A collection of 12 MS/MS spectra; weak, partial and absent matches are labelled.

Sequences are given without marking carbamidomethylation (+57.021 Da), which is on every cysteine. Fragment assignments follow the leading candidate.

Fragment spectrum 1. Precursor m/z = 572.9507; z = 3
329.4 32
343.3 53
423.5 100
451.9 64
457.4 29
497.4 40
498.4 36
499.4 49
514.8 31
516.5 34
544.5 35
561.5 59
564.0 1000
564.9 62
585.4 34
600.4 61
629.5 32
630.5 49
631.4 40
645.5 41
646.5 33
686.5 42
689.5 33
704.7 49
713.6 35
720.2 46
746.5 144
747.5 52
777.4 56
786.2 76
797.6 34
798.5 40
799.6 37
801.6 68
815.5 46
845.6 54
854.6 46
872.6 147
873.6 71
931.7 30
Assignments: y7 = 872.6, b7 = 746.5, b8²⁺ = 423.5, y7 isotope = 873.6, b9²⁺ = 451.9, b8 = 845.6, b7 isotope = 747.5, y6 = 815.5, y5 = 686.5, y6-NH3 = 798.5, b10²⁺ = 516.5, y4 = 585.4, b6 = 689.5, y3 = 457.4
Best candidate: HFFSVAGVGETQFYK
Conf.: 99%
Not ruled out: none

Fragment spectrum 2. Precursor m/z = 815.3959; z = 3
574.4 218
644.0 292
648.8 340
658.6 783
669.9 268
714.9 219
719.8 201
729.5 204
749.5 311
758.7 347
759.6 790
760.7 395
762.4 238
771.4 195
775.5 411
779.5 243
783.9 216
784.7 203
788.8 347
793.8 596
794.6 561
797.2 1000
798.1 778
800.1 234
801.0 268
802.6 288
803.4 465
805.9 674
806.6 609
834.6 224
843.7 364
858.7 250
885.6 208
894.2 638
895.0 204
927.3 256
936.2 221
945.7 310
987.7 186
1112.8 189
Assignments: y7 = 759.6, y6 = 658.6, b19²⁺ = 894.2, y7 isotope = 760.7, b18²⁺ = 843.7, b16²⁺ = 758.7, b16-H2O²⁺ = 749.5, y19-H2O²⁺ = 927.3, y8 = 858.7, b18-H2O²⁺ = 834.6, y19²⁺ = 936.2, b6 = 574.4
Best candidate: TLGSSQPPSSNDASDAAVTPAAPFR
Conf.: 60%
Not ruled out: none

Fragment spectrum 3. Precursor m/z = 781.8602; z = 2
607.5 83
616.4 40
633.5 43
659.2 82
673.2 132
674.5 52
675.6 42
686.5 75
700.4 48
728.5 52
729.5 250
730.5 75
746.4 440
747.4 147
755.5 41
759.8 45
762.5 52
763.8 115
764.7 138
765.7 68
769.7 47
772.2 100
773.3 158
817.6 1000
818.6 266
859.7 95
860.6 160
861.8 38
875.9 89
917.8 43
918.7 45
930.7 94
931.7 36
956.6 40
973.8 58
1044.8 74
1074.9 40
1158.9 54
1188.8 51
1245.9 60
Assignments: y7 = 817.6, b7 = 746.4, y7 isotope = 818.6, b7-NH3 = 729.5, precursor-H2O²⁺ = 773.3, b7 isotope = 747.4, y8 = 930.7, y5 = 607.5, y12²⁺ = 659.2, b7-NH3 isotope = 730.5, y9 = 1044.8, y10 = 1158.9, b7-H2O = 728.5, b6 = 633.5, b9 = 956.6, b6-NH3 = 616.4, y8 isotope = 931.7
Best candidate: DMSANNIPISSEER
Conf.: 90%
Not ruled out: none

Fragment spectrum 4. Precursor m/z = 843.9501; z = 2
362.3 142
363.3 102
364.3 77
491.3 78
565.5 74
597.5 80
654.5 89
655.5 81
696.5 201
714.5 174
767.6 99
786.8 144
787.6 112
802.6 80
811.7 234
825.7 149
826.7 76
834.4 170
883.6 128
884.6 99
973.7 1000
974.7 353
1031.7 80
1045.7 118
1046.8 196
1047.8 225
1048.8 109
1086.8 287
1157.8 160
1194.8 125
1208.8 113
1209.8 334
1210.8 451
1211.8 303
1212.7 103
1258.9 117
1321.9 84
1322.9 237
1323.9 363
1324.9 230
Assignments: y9 = 973.7, y9 isotope = 974.7, y10 = 1086.8, b8 = 811.7, b7-H2O = 696.5, b7 = 714.5, y11 = 1157.8, y12 = 1258.9
Best candidate: EVSLTALPLEASTAER
Conf.: 90%
Not ruled out: none

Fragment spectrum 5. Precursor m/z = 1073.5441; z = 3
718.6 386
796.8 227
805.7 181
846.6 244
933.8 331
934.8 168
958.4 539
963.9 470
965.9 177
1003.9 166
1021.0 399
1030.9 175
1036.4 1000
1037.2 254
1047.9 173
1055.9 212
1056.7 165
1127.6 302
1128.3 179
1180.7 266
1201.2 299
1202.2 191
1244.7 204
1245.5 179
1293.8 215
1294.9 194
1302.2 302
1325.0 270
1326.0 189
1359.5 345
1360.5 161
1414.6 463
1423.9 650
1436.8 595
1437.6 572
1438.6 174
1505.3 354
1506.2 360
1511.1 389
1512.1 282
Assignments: y12 = 1423.9, y17²⁺ = 963.9, y13 = 1511.1, y6 = 718.6, y8 = 933.8, y13 isotope = 1512.1, y11 = 1325.0, b10 = 1180.7, y7 = 846.6, b14-H2O²⁺ or y14-H2O²⁺ = 796.8, b11 = 1293.8, b11 isotope = 1294.9, y11 isotope = 1326.0, b14²⁺ or y14²⁺ = 805.7, y8 isotope = 934.8, y26³⁺ = 1003.9
Best candidate: LPYEDNSFDVITNTVSVDYLSKPIDVFK
Conf.: 90%
Not ruled out: none

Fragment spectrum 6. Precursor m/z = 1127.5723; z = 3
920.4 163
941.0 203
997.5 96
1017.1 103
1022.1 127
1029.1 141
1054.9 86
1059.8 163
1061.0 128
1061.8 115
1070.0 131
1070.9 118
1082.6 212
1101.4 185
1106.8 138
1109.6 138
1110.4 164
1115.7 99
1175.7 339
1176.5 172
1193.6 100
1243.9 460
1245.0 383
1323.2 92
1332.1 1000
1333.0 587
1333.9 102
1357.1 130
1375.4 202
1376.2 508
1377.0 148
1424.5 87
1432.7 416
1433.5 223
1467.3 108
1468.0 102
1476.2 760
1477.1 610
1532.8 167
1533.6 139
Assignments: y28²⁺ = 1332.1, y14 = 1243.9, y14 isotope = 1245.0, y20²⁺ = 941.0, y29²⁺ = 1375.4, y33³⁺ = 1059.8, b21²⁺ = 1070.0, y32³⁺ = 1022.1, y21²⁺ = 997.5
Best candidate: GM[Oxidation]ILSNSPTDGEGLIADSHLLPATAVGNAAGSSIK
Conf.: 60%
Not ruled out: none

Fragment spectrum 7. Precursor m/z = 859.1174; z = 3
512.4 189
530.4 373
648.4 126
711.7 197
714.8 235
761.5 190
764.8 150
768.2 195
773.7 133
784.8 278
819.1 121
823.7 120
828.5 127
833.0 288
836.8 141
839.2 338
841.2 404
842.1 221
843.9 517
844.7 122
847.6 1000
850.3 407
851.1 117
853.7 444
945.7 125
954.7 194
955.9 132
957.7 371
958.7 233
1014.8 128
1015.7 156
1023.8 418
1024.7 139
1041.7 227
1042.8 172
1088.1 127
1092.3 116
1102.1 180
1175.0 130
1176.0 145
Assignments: y18²⁺ = 843.9, y8 = 853.7, b22²⁺ = 1023.8, y5 = 530.4, y10 = 1041.7, b16²⁺ = 711.7, b17²⁺ = 768.2, y9 = 954.7, b5 or y5-H2O = 512.4, y10 isotope = 1042.8, y16²⁺ = 764.8, b22-H2O²⁺ = 1014.8
Best candidate: TSPLIFGSSASTGSGAISTPIIPNSGR
Conf.: 90%
Not ruled out: none

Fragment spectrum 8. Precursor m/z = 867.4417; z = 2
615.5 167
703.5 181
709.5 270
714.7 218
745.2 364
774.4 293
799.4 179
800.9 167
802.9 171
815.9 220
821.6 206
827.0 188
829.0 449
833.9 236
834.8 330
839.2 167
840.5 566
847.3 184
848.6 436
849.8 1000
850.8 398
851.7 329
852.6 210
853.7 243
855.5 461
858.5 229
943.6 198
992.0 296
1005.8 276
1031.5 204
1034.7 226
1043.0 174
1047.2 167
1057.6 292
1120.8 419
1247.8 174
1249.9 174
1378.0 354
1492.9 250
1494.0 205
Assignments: b8-NH3 = 840.5, y10 = 1120.8, y13 = 1378.0, y9 = 1005.8, y14 = 1492.9, precursor-H2O²⁺ = 858.5, y7 = 714.7, y14 isotope = 1494.0, b11 = 1247.8, y6 = 615.5
Best candidate: LQDEGADQYVQAVGLK
Conf.: 90%
Not ruled out: none

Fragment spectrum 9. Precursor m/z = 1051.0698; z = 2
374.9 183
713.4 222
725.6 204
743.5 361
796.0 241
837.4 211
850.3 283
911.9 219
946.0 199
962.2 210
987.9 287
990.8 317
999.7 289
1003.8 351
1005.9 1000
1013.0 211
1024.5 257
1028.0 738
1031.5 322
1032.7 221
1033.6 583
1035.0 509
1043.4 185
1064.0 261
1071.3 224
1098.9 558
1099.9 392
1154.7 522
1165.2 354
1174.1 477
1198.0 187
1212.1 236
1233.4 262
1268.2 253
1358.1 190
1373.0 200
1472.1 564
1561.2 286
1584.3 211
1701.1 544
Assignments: b13 = 1472.1, y9 = 1098.9, y9 isotope = 1099.9, y6 = 743.5, b9 = 1003.8, y8 = 999.7, y10 = 1212.1, y6-H2O = 725.6
Best candidate: DGQTFLDLIVQQLEVLNR
Conf.: 90%
Not ruled out: none

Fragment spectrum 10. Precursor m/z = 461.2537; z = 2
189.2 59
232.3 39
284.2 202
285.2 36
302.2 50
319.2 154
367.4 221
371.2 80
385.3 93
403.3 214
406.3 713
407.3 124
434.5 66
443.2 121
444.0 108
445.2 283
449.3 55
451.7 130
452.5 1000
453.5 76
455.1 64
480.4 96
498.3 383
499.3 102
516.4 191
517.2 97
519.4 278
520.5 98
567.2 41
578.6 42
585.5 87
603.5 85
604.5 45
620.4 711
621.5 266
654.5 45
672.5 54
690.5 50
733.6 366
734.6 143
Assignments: precursor-H2O²⁺ = 452.5, y4 = 406.3, y6 = 620.4, b5-H2O = 498.3, y7 = 733.6, y5 = 519.4, y6 isotope = 621.5, y7²⁺ = 367.4, b4 = 403.3, b3-H2O = 284.2, b5 = 516.4, y3 = 319.2, y7 isotope = 734.6, y4 isotope = 407.3, b5-H2O isotope = 499.3, y5 isotope = 520.5, b4-H2O = 385.3, b6-H2O = 585.5, b6 = 603.5, b2 = 189.2, b7-H2O = 672.5, b7 = 690.5, y2 = 232.3
Best candidate: STITISSGR
Conf.: 99%
Not ruled out: none

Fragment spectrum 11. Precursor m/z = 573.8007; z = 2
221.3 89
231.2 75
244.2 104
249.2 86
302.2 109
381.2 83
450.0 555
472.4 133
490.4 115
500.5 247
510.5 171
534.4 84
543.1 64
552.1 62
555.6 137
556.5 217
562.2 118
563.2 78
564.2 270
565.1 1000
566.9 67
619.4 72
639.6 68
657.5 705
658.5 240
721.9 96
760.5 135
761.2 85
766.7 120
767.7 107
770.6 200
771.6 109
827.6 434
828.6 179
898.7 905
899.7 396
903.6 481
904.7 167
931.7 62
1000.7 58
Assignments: precursor-H2O²⁺ = 565.1, y8 = 898.7, y5 = 657.5, y8²⁺ = 450.0, b8 = 903.6, y7 = 827.6, y8 isotope = 899.7, y9²⁺ = 500.5, y5 isotope = 658.5, y6 = 770.6, y7 isotope = 828.6, y4 = 510.5, b8 isotope = 904.7, b5-H2O = 472.4, b5 = 490.4, y6 isotope = 771.6, b3-H2O = 302.2, y2 = 244.2, a2 = 221.3, b2 = 249.2, y3 = 381.2, b2-H2O = 231.2, b6-H2O = 619.4, y5-H2O = 639.6, b9 = 1000.7
Best candidate: FTAGLFEHPK
Conf.: 99%
Not ruled out: none

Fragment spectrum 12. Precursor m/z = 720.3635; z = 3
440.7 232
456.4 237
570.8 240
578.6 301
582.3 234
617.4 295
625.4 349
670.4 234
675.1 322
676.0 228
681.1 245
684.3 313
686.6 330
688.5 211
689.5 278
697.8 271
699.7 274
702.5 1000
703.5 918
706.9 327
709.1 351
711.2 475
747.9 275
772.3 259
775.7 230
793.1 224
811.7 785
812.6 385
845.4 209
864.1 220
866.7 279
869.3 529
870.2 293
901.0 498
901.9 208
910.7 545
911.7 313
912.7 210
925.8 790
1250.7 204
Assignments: b18²⁺ = 925.8, y6 = 811.7, y7 = 910.7, b17²⁺ = 869.3, y16²⁺ = 901.0, y6 isotope = 812.6, b13²⁺ = 625.4, b14²⁺ = 675.1, y7 isotope = 911.7, y9²⁺ = 578.6, b7-H2O = 670.4, y14²⁺ = 793.1, b7 = 688.5
Best candidate: DGSVESLSTAGNMVIQFLYK
Conf.: 90%
Not ruled out: none

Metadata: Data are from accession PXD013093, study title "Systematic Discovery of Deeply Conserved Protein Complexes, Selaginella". Sample species: Selaginella moellendorffii. Enzymatic digestion was performed using trypsin. Instrument | Orbitrap Fusion Lumos. Expect fragment mass errors of up to 0.5 m/z.